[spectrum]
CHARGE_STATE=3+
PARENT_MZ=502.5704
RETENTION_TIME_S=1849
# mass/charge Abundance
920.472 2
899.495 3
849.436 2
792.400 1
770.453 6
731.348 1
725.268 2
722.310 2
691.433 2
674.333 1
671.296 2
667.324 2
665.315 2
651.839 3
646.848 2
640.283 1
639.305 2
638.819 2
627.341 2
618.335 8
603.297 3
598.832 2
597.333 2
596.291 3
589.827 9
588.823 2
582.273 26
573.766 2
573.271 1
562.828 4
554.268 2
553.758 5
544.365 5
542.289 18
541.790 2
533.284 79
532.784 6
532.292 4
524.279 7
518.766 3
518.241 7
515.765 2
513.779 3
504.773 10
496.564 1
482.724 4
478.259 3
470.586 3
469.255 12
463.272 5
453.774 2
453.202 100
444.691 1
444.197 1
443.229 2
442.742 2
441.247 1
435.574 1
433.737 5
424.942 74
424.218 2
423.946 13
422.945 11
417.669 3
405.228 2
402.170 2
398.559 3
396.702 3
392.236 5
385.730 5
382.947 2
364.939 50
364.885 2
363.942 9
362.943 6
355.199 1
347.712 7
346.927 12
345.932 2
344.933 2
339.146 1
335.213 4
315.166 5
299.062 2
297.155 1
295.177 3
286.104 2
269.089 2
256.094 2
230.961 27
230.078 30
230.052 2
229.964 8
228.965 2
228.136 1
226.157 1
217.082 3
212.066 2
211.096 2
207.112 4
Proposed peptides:
1. DGGLGAAGDR(+6.02)S(+79.97)AGPGR(+6.02) 99%
Share of listed intensity explained: 34%
Backbone bonds with an ion: 10 of 15
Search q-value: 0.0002
Protein match: Docking protein 3 (DOK3, Q7L591)
Organism: Homo sapiens
Stretches of unproven order: D1-G2, G8-D9, R10-S11, P14-R16
Peak labels: [(335.213, "y3 +PGR(+6.02)"), (392.236, "y4 +G"), (463.272, "y5 +A"), (792.400, "y7 +R(+6.02)S(+79.97)"), (396.702, "y7++"), (482.724, "y9++ +GD"), (518.241, "y10++ +A"), (553.758, "y11++ +A"), (582.273, "y12++ +G"), (638.819, "y13++ +L"), (667.324, "y14++ +G"), (230.078, "b3 +DGG"), (532.292, "y6-H3PO4"), (347.712, "y7-H3PO4++"), (405.228, "y8-H3PO4++"), (433.737, "y9-H3PO4++"), (469.255, "y10-H3PO4++"), (504.773, "y11-H3PO4++"), (533.284, "y12-H3PO4++"), (573.271, "y12-H2O++"), (573.766, "y12-NH3++"), (589.827, "y13-H3PO4++"), (618.335, "y14-H3PO4++"), (646.848, "y15-H3PO4++"), (212.066, "b3-H2O"), (496.564, "precursor-H2O+++"), (228.136, "int(GGL)")]

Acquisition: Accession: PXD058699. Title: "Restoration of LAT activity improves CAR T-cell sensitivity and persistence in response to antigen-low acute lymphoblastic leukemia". The sample analysed here came from Homo sapiens. enzyme=trypsin. The instrument in this experiment was Q Exactive HF-X; ions were fragmented by HCD.